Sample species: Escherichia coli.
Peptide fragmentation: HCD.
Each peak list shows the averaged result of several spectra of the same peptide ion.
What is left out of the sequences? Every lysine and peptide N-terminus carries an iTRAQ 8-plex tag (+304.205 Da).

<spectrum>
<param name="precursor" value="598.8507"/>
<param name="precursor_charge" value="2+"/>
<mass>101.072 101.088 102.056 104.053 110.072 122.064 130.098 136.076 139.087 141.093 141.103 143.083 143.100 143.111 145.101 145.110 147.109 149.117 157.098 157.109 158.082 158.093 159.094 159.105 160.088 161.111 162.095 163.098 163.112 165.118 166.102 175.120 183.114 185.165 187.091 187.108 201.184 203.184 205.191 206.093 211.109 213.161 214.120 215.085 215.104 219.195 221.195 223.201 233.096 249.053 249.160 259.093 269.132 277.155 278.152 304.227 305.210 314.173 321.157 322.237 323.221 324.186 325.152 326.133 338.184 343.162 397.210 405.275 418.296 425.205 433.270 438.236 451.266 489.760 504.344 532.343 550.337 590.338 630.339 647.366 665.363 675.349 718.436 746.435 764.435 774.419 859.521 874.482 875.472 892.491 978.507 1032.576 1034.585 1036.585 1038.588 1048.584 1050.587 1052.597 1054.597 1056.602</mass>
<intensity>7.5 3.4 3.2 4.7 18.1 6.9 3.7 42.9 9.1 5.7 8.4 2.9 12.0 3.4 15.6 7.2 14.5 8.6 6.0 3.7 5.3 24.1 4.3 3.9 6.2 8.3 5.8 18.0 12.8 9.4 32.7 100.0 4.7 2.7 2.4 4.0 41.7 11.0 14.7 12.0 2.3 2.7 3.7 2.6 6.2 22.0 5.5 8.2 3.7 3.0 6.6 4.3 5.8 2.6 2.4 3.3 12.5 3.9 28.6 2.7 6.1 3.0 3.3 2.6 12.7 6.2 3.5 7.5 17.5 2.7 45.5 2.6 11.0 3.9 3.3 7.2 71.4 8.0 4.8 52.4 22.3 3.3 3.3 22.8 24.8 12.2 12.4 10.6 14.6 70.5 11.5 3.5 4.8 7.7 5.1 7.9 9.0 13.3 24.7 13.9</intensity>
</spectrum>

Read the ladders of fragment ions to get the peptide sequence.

Neutral precursor mass: 1195.687 Da, from m/z 598.8507 at charge 2+.

The y-ion series, read from the C-terminus, with a start of 19.018 (water plus a proton):
y1 175.120: +156.102 = R
y2 338.184: +163.064 = Y
y3 451.266: +113.082 = L/I
y4 550.337: +99.071 = V
y5 665.363: +115.026 = D
y6 764.435: +99.072 = V
Intact peptide (MH+) less the final y ion: 432.26 = Q with the terminal +304.21

From the N-terminus, the b series, with one proton (1.007) as its origin:
b1 433.270: +432.263 = Q with the terminal +304.21
b2 532.343: +99.073 = V
b3 647.366: +115.023 = D
b4 746.435: +99.069 = V
b5 859.521: +113.086 = L/I
Delta mass, final b ion to full peptide (MH+ minus water): 319.16 = a gap that may be R + Y (this step gives no order)

The matched peptide is QVDVLYR, calculated mass 1195.687 Da. These steps cannot tell L from I.

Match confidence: 0.99
Annotation: 101.07: Q immonium; 136.08: Y immonium; 157.11: y1-H2O; 158.09: y1-NH3; 159.09: y1-NH3 iso1; 175.12: y1; 185.17: int(VL-CO); 187.11: int(VD-CO); 213.16: int(VL); 215.10: int(VD); 249.16: int(LY-CO); 277.16: int(LY); 305.21: whole tag; 314.17: int(VDV); 321.16: y2-NH3; 338.18: y2; 405.28: a1; 433.27: b1; 451.27: y3; 504.34: a2; 532.34: b2; 550.34: y4; 590.34: precursor-NH3++; 630.34: b3-NH3; 647.37: b3; 665.36: y5; 718.44: a4; 746.44: b4; 764.44: y6; 859.52: b5